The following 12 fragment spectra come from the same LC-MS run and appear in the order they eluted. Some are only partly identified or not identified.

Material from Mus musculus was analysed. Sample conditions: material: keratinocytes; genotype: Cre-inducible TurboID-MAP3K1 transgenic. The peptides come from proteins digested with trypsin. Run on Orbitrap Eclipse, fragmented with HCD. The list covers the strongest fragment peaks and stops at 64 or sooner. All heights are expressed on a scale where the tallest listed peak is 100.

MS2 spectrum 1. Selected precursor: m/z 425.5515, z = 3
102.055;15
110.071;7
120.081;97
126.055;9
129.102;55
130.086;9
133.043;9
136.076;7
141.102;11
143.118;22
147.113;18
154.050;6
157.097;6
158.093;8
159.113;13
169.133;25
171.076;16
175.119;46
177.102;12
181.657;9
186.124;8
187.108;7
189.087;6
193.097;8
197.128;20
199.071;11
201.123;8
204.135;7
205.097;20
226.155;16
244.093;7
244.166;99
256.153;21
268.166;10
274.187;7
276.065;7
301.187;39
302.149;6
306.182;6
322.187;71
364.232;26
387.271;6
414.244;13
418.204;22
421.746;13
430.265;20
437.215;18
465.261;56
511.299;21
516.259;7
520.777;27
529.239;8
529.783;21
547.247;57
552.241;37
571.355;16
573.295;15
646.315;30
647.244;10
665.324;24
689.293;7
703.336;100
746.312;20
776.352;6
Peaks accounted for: 129.102 a1; 130.086 y1-NH3; 133.043 Imm-C(cam); 147.113 y1; 157.097 b1; 226.155 y2-H2O; 244.166 y2; 268.166 b2-NH3; 430.265 y4; 746.312 b6
Interpretation: [Carbamidomethyl]-VKADC[Carbamidomethyl]DVSVPK
Assignment confidence: 0.70
Alternatives: ESESDRPSLVR 0.10; VK[Carbamidomethyl]ADC[Carbamidomethyl]DVSVPK 0.05; VKADC[Carbamidomethyl]D[Carbamidomethyl]VSVPK 0.05

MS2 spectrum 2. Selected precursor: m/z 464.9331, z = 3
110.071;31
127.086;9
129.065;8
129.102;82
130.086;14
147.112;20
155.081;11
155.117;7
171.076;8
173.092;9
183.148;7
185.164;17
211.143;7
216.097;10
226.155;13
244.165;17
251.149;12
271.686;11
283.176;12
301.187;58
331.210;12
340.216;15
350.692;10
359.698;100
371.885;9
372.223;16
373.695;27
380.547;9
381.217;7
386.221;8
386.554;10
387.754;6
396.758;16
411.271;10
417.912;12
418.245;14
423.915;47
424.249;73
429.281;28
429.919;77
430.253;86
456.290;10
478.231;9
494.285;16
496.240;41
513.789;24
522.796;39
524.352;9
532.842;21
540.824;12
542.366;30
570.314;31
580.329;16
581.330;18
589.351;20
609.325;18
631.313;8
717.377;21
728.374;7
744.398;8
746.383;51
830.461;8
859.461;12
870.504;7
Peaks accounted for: 129.102 y1-H2O; 130.086 y1-NH3; 147.112 y1; 216.097 b2; 540.824 y9^2; 589.351 y10^2; 870.504 y7
Interpretation: TNPPLIQE[Carbamidomethyl]KPAK
Assignment confidence: 0.20
Alternatives: TNPPLIQEK[Carbamidomethyl]PAK 0.10

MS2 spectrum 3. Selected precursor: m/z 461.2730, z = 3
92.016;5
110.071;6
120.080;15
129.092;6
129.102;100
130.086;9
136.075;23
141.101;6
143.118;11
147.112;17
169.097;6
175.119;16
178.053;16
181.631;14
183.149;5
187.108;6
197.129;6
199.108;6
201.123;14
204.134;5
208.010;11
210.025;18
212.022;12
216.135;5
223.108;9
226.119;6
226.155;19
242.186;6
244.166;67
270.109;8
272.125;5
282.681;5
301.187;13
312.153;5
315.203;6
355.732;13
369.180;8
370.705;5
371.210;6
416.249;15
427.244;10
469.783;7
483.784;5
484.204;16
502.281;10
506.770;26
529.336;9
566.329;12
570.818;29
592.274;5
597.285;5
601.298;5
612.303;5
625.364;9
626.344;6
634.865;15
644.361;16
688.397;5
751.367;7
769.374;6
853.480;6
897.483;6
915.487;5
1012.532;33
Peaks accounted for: 129.102 y1-H2O; 130.086 y1-NH3; 147.112 y1; 226.155 y2-H2O; 242.186 b2; 244.166 y2; 315.203 y3; 369.180 internal PD[Carbamidomethyl]V; 416.249 y4; 427.244 b7^2; 483.784 b8^2; 484.204 internal PD[Carbamidomethyl]VD; 506.770 y9^2; 529.336 y5; 570.818 y10^2; 597.285 internal PD[Carbamidomethyl]VDI; 634.865 y11^2; 644.361 y6; 853.480 b7; 915.487 y8; 1012.532 y9
Interpretation: LKKPD[Carbamidomethyl]VDITAPK
Assignment confidence: 0.65
Alternatives: LKKPDVD[Carbamidomethyl]ITAPK 0.05

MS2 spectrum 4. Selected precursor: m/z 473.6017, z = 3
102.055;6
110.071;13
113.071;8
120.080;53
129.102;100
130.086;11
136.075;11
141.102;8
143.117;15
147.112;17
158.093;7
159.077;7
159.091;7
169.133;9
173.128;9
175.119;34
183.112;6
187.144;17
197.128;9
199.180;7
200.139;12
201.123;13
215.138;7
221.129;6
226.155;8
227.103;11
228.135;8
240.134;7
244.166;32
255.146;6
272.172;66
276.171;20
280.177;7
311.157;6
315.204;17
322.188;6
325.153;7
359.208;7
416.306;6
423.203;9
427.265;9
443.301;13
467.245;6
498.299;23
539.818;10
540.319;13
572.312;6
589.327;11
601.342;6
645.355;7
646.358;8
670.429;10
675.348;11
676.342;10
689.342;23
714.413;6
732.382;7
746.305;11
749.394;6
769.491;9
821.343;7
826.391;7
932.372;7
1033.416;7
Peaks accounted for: 102.055 Imm-E; 120.080 Imm-F; 129.102 y1-H2O; 130.086 y1-NH3; 147.112 y1; 226.155 y2-H2O; 244.166 y2; 276.171 b2; 315.204 y3; 325.153 b5^2; 359.208 b3-CH4SO; 423.203 b3; 427.265 internal NIKA; 443.301 y4; 498.299 y9^2; 670.429 y6; 769.491 y7
Interpretation: FKM[Oxidation]PEVNIKAPK isolated at M+1
Assignment confidence: 0.99
Alternatives: none in contention
Monoisotopic mass: 1416.7799 Da
Bond coverage: 8 of 11
Stretches of unproven order: F1-K2, P4-E5, N7-I8

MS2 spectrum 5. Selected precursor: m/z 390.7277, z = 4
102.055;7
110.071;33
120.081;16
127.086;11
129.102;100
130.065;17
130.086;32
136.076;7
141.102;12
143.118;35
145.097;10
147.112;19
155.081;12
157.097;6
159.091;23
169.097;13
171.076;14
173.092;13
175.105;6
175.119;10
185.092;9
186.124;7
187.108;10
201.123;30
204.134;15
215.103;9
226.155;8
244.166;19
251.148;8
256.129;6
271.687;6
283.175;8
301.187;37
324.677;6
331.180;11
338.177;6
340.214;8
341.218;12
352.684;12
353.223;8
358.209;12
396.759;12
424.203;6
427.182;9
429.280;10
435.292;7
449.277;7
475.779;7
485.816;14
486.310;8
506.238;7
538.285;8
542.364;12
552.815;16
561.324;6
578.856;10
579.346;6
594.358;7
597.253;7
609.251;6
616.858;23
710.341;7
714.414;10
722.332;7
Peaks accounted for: 110.071 Imm-H; 129.102 y1-H2O; 130.086 y1-NH3; 147.112 y1; 187.108 a2; 215.103 b2; 226.155 y2-H2O; 244.166 y2; 271.687 y5^2; 283.175 y3-H2O; 301.187 y3; 429.280 y4; 449.277 y12^3; 475.779 y8^2; 506.238 internal PHVD[Carbamidomethyl]; 542.364 y5; 552.815 y10^2; 616.858 y11^2; 714.414 y6
Interpretation: VDLKGPHVD[Carbamidomethyl]LKGPK
Assignment confidence: 0.70
Alternatives: none in contention

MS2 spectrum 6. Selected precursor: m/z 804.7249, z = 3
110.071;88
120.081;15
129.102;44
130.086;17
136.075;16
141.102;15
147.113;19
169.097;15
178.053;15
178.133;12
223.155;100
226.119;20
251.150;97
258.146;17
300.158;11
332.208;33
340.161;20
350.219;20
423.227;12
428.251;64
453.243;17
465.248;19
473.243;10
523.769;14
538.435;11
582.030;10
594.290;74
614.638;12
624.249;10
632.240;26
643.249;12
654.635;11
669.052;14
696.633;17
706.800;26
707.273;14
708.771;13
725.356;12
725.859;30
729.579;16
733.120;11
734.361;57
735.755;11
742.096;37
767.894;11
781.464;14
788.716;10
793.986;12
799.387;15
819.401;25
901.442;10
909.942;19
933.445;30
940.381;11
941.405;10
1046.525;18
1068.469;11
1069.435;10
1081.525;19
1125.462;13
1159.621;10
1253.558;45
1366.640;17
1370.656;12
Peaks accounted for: 110.071 Imm-H; 120.081 Imm-F; 129.102 y1-H2O; 130.086 y1-NH3; 147.113 y1; 223.155 a2; 226.119 internal PQ; 251.150 b2; 258.146 y2-H2O; 332.208 b3-H2O; 340.161 internal PQN; 350.219 b3; 423.227 y3; 453.243 internal PQNL; 465.248 b4; 523.769 b9^2; 594.290 b5; 819.401 b7; 901.442 y14-NH3^2; 909.942 y14^2; 933.445 b8; 1046.525 b9; 1081.525 y17^2; 1125.462 y8; 1159.621 b10; 1253.558 y9; 1366.640 y10
Interpretation: HLVDEPQNLIKQNC[Carbamidomethyl]D[Carbamidomethyl]QFEK
Assignment confidence: 0.45
Alternatives: HLVDEPQNLIK[Carbamidomethyl]QNC[Carbamidomethyl]DQFEK 0.10

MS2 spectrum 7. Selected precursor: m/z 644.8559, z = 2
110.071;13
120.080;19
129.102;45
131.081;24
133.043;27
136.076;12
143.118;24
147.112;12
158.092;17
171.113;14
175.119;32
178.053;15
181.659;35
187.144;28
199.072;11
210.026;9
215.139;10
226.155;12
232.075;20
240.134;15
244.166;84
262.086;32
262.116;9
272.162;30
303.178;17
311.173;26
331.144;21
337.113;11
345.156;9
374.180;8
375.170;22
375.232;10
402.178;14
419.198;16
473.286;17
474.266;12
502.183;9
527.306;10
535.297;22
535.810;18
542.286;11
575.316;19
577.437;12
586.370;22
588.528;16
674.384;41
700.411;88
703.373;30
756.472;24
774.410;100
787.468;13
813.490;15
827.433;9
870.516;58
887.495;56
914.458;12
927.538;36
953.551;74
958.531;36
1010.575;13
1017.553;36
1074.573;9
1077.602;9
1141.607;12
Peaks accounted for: none made
Interpretation: not identified

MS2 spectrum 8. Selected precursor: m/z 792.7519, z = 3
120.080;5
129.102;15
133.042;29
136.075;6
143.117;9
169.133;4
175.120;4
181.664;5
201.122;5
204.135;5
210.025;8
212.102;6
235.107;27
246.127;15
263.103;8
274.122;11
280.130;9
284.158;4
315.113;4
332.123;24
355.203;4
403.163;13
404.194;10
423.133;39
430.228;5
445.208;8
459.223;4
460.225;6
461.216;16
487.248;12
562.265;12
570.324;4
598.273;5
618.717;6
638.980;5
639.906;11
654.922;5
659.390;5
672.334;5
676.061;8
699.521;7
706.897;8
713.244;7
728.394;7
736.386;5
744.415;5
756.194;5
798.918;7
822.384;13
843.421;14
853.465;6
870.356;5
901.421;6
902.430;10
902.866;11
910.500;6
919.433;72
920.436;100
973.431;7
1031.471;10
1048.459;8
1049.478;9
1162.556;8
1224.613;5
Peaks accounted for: 129.102 y1-H2O; 143.117 a1; 204.135 y2; 430.228 y4; 487.248 y5; 570.324 b5; 598.273 y6-NH3; 728.394 y7; 843.421 y8; 853.465 b8; 910.500 b9; 1224.613 y12
Interpretation: [Carbamidomethyl]-IKGDVPSVGLEGPNIDLQGPEGK
Assignment confidence: 0.15
Alternatives: IKGD[Carbamidomethyl]VPSVGLEGPNIDLQGPEGK 0.15; IK[Carbamidomethyl]GDVPSVGLEGPNIDLQGPEGK 0.05

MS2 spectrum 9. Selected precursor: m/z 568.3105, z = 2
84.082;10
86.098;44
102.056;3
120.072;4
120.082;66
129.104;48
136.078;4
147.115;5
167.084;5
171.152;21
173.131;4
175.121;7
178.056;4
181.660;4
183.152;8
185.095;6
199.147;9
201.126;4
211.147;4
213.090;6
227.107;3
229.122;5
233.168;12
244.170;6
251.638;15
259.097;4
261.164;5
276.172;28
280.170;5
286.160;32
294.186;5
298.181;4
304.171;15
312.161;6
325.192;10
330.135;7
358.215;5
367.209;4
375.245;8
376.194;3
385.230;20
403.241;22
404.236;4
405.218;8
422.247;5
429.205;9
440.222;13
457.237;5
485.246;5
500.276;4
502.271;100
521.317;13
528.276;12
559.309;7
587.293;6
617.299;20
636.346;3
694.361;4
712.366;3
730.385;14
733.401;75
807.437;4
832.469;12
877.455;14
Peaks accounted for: 84.082 Imm-K-NH3; 120.082 Imm-F; 129.104 y1-H2O; 147.115 y1; 261.164 y4^2; 276.172 a2; 286.160 b2-H2O; 294.186 y2; 304.171 b2; 312.161 internal VPD; 375.245 a3; 385.230 b3-H2O; 403.241 b3; 404.236 y3-H2O; 405.218 y3-NH3; 422.247 y3; 440.222 internal PDVQ; 521.317 y4; 587.293 internal PDVQF; 636.346 y5; 733.401 y6; 832.469 y7
Interpretation: [Formyl]-FKVPDVQFK
Assignment confidence: 0.65
Alternatives: FK[Formyl]VPDVQFK 0.20

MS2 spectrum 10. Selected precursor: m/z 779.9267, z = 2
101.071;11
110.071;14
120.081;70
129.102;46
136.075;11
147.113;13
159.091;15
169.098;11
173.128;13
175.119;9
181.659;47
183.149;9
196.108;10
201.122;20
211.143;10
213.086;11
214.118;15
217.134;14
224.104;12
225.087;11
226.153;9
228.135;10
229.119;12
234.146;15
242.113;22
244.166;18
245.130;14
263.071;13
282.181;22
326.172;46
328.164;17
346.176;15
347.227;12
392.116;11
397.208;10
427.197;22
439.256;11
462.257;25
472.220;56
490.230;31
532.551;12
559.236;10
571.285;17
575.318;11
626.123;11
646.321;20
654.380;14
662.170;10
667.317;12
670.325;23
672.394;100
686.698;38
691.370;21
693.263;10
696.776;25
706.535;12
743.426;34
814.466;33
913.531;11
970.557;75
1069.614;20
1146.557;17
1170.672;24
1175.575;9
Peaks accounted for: 120.081 Imm-F; 129.102 y1-H2O; 147.113 y1; 169.098 internal AP; 173.128 internal TV-CO; 183.149 internal PL-CO; 201.122 internal TV; 211.143 internal PL; 214.118 a2; 217.134 internal PF-CO; 224.104 b2-H2O; 228.135 internal GVA; 229.119 internal LD; 234.146 y2; 242.113 b2; 245.130 internal PF; 282.181 internal APL; 326.172 internal PLD; 328.164 internal PFT-H2O; 346.176 internal PFT; 347.227 y3; 397.208 internal APLD; 439.256 internal PLDL; 462.257 y4; 472.220 b4-H2O; 490.230 b4; 571.285 b5-H2O; 646.321 b6; 654.380 y6-H2O; 672.394 y6; 743.426 y7; 814.466 y8; 913.531 y9; 970.557 y10; 1069.614 y11; 1170.672 y12
Interpretation: [Carbamidomethyl]-SPFTVGVAAPLDLSK
Assignment confidence: 0.75
Alternatives: none in contention

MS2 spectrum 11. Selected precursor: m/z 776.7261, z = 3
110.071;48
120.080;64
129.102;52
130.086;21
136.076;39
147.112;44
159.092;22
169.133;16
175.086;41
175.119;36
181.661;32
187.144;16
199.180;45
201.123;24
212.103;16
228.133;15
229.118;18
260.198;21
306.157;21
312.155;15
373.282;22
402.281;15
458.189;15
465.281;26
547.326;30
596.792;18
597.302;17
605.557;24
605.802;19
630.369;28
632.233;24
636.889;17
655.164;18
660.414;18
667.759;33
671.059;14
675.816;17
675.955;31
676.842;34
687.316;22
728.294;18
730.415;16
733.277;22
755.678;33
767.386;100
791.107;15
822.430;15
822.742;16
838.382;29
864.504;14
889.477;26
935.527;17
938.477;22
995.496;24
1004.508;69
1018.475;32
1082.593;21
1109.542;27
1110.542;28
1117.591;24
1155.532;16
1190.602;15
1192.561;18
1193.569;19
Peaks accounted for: 129.102 y1-H2O; 130.086 y1-NH3; 147.112 y1; 229.118 b4^2; 596.792 b13-H2O^2; 605.802 b13^2; 938.477 b9; 995.496 b10; 1004.508 y9; 1117.591 y10; 1192.561 b13-H2O; 1193.569 b13-NH3
Interpretation: KPC[Carbamidomethyl]AAEPALGAGSLTAEPTDSRK isolated at M+1
Assignment confidence: 0.45
Alternatives: none in contention

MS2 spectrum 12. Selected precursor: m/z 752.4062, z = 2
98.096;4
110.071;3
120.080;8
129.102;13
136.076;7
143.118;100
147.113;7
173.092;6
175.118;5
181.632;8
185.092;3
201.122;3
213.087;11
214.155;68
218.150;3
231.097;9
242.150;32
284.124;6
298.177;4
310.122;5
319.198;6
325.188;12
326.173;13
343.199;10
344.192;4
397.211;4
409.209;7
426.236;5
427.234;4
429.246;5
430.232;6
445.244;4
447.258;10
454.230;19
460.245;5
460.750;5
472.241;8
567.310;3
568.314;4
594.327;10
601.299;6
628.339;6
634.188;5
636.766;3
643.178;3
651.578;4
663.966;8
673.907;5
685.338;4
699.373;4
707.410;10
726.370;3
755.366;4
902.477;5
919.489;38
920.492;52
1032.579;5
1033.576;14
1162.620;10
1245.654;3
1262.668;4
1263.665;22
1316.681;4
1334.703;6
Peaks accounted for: 120.080 Imm-F; 129.102 y1-H2O; 143.118 a1; 147.113 y1; 173.092 internal AT; 185.092 internal PD-CO; 201.122 y2-NH3; 213.087 internal PD; 214.155 a2; 218.150 y2; 231.097 internal TE; 242.150 b2; 319.198 y3; 325.188 b3-H2O; 326.173 internal LPD; 343.199 b3; 429.246 y4-H2O; 430.232 y4-NH3; 447.258 y4; 454.230 b4-H2O; 460.245 y8^2; 460.750 y8^2 iso1; 472.241 b4; 567.310 b5-H2O; 594.327 y5; 601.299 internal PDLFQ; 707.410 y6; 919.489 y8; 1032.579 y9; 1245.654 y11-NH3; 1262.668 y11; 1316.681 y12-NH3
Interpretation: [Carbamidomethyl]-LATELPDLFQTAK
Assignment confidence: 0.65
Alternatives: none in contention